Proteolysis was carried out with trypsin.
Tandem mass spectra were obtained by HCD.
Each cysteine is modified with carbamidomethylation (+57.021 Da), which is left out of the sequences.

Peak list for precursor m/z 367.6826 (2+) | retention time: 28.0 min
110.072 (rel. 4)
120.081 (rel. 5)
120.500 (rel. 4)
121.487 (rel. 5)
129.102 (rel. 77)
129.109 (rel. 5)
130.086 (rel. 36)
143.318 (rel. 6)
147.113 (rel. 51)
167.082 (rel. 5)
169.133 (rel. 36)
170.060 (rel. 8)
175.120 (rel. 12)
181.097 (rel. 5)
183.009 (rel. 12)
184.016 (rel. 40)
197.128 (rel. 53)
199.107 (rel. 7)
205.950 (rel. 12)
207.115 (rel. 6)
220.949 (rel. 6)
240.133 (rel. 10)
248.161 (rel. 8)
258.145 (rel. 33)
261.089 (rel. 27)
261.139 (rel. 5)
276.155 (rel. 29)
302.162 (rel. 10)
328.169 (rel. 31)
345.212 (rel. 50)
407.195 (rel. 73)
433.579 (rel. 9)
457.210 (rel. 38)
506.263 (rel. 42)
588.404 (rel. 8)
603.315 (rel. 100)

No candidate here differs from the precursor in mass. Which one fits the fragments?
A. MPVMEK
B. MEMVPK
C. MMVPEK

(A)
Compare the matched b and y ions: 7 for A, 4 for B and 4 for C.

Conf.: almost certain
Interpreted peaks: y(1) at 147.11 | y(2) at 276.16 | y(3) at 407.20 | y(4) at 506.26 | y(5) at 603.32 | y(5)++ at 302.16 | b(3) at 328.17 | y(1)-H2O at 129.10 | y(1)-NH3 at 130.09 | y(2)-H2O at 258.15 | int(PV-CO) at 169.13 | int(PV) at 197.13 | int(ME) at 261.09 | int(PVME) at 457.21